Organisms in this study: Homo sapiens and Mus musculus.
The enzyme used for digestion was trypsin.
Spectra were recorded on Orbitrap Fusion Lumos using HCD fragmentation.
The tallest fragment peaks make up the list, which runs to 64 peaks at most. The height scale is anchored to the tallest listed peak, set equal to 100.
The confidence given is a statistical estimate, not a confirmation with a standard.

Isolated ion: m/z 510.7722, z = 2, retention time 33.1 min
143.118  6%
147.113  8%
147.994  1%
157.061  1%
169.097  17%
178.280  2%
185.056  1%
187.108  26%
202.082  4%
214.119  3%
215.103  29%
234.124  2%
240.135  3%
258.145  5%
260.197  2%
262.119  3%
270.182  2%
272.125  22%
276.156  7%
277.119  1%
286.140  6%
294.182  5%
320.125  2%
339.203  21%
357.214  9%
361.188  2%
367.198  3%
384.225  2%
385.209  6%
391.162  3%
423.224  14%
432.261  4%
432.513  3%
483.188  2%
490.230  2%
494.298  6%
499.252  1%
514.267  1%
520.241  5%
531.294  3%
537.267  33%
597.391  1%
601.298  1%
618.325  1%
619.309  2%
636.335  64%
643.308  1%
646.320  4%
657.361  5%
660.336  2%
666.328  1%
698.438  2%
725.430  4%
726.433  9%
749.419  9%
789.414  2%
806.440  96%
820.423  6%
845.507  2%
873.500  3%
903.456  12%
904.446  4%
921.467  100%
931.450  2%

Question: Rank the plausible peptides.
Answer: VDGLVNFEK (99%)

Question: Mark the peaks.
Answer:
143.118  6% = unassigned
147.113  8% = y_1
147.994  1% = unassigned
157.061  1% = unassigned
169.097  17% = unassigned
178.280  2% = unassigned
185.056  1% = unassigned
187.108  26% = a_2
202.082  4% = unassigned
214.119  3% = int VN
215.103  29% = b_2
234.124  2% = int NF-CO
240.135  3% = unassigned
258.145  5% = y_2-H2O
260.197  2% = unassigned
262.119  3% = int NF
270.182  2% = int GLV
272.125  22% = b_3
276.156  7% = y_2
277.119  1% = int FE
286.140  6% = int DGL
294.182  5% = unassigned
320.125  2% = unassigned
339.203  21% = unassigned
357.214  9% = a_4
361.188  2% = int VNF
367.198  3% = b_4-H2O
384.225  2% = int GLVN
385.209  6% = b_4
391.162  3% = int NFE
423.224  14% = y_3
432.261  4% = unassigned
432.513  3% = unassigned
483.188  2% = unassigned
490.230  2% = int VNFE
494.298  6% = unassigned
499.252  1% = unassigned
514.267  1% = unassigned
520.241  5% = y_4-NH3
531.294  3% = unassigned
537.267  33% = y_4
597.391  1% = unassigned
601.298  1% = unassigned
618.325  1% = y_5-H2O
619.309  2% = y_5-NH3
636.335  64% = y_5
643.308  1% = unassigned
646.320  4% = unassigned
657.361  5% = unassigned
660.336  2% = unassigned
666.328  1% = unassigned
698.438  2% = unassigned
725.430  4% = unassigned
726.433  9% = unassigned
749.419  9% = y_6
789.414  2% = y_7-NH3
806.440  96% = y_7
820.423  6% = unassigned
845.507  2% = unassigned
873.500  3% = unassigned
903.456  12% = y_8-H2O
904.446  4% = y_8-NH3
921.467  100% = y_8
931.450  2% = unassigned

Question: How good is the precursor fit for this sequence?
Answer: Error in ppm: +1.1 (calculated m/z 510.7717).

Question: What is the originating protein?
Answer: Rap guanine nucleotide exchange factor 2 (RAPGEF2, Q9Y4G8, Homo sapiens), residues 888 to 896 (not unique: other genes encoding it, 3).